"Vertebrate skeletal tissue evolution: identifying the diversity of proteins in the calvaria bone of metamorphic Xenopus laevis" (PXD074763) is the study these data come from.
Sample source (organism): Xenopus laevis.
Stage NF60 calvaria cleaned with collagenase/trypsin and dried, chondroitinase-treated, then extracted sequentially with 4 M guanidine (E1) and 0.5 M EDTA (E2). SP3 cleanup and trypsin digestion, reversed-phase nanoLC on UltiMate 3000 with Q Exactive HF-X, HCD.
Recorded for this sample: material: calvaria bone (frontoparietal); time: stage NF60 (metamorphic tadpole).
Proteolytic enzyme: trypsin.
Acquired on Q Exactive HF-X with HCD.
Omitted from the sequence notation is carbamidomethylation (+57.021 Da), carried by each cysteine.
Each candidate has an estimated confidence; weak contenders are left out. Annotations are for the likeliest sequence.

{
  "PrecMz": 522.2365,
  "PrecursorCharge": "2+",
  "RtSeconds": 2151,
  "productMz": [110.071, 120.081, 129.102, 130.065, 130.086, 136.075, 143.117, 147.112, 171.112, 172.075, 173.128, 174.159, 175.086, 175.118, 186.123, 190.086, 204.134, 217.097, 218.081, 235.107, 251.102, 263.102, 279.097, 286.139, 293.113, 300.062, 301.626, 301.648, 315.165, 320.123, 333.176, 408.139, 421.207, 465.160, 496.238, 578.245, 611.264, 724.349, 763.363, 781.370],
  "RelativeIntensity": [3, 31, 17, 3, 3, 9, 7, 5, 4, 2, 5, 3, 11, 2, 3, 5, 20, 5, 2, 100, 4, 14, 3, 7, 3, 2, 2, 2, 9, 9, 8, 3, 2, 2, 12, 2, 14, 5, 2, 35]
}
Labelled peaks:
120.08	F immonium
129.10	y_1-H2O
130.09	y_1-NH3
136.08	Y immonium
143.12	internal GL-CO
147.11	y_1
171.11	internal GL
186.12	y_2-H2O
204.13	y_2
235.11	a_2
251.10	internal DY-CO
263.10	b_2
279.10	internal DY
286.14	internal GLD
293.11	internal YE
315.17	y_3-H2O
320.12	b_3
333.18	y_3
408.14	internal DYE
465.16	internal DYEG
496.24	y_4
611.26	y_5
724.35	y_6
763.36	y_7-H2O
781.37	y_7
Candidate peptides:
* DFGLDYEGK [0.99]
Modified residues: none; Elemental formula: C47H66N10O17; Precursor mass error: -2.2 ppm; Bond coverage: 7 of 8; Measured neutral mass: 1042.458 Da